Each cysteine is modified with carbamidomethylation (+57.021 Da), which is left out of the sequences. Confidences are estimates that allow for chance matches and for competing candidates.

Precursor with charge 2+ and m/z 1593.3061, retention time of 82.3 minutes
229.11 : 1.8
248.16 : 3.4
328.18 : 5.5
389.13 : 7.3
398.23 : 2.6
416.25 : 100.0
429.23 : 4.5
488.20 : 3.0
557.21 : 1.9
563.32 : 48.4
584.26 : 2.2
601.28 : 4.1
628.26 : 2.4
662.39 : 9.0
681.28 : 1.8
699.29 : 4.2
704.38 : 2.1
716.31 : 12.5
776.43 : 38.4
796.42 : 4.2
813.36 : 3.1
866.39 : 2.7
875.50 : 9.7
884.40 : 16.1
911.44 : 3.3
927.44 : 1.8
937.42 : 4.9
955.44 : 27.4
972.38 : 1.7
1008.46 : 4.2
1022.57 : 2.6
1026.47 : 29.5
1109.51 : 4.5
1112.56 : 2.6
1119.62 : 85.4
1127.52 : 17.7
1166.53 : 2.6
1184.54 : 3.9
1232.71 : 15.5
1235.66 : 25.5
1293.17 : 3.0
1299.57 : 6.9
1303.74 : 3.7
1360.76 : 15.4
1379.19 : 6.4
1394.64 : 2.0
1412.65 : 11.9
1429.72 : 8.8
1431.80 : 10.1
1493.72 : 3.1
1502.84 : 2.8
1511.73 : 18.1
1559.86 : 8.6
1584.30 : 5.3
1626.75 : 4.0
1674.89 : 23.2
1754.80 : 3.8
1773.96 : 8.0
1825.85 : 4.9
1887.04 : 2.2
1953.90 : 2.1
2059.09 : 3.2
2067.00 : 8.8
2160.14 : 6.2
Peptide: DLVTGDDPAAATGDIVN(+0.98)GAAGALPFVNVFPATK, probability 99%
Modified residues: deamidation on N17
Calculated monoisotopic mass: 3184.5928 Da
Mass error: +1.5 ppm
Intensity explained: 96%
Backbone bonds with an ion: 27 of 32
Protein: Internal virion protein (gp37, A9J7C5)
Position in protein: 1296-1328
Measured neutral mass: 3184.598 Da
Residues whose order the peaks leave open: D1-V3, G5-D6, P30-A31, T32-K33
Peak annotations:
- y4, 416.25
- y10, 1119.62
- y5, 563.32
- y7, 776.43
- b11, 1026.47
- b10, 955.44
- y26^2+, 1235.66
- y17, 1674.89
- b16, 1511.73
- b12, 1127.52
- b9, 884.40
- y11, 1232.71
- y13, 1360.76
- b7, 716.31
- b15, 1412.65
- y14, 1431.80
- y8, 875.50
- y6, 662.39
- b23, 2067.00
- y30^2+, 1429.72
- y16, 1559.86
- y18, 1773.96
- TGDD internal, 389.13
- b14, 1299.57
- y29^2+, 1379.19
- y22, 2160.14
- b3, 328.18
- precursor-H2O^2+, 1584.30
- b10-H2O, 937.42
- b20, 1825.85
- b4, 429.23
- b12-H2O, 1109.51
- b11-H2O, 1008.46
- b6, 601.28
- b17, 1626.75
- b13, 1184.54
- b19, 1754.80
- y12, 1303.74
- y2, 248.16
- y21, 2059.09
- b16-H2O, 1493.72
- b8, 813.36
- y27^2+, 1293.17
- y15, 1502.84
- b9-H2O, 866.39
- y4-H2O, 398.23
- b13-H2O, 1166.53
- y9, 1022.57
- y19, 1887.04
- PFVNVF internal, 704.38
- b22, 1953.90
- b15-H2O, 1394.64
- a10, 927.44

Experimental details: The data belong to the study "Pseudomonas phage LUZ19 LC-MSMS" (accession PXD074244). Source species: Pseudomonas phage LUZ19. Enzyme used for proteolysis: trypsin. Spectra were acquired on impact II.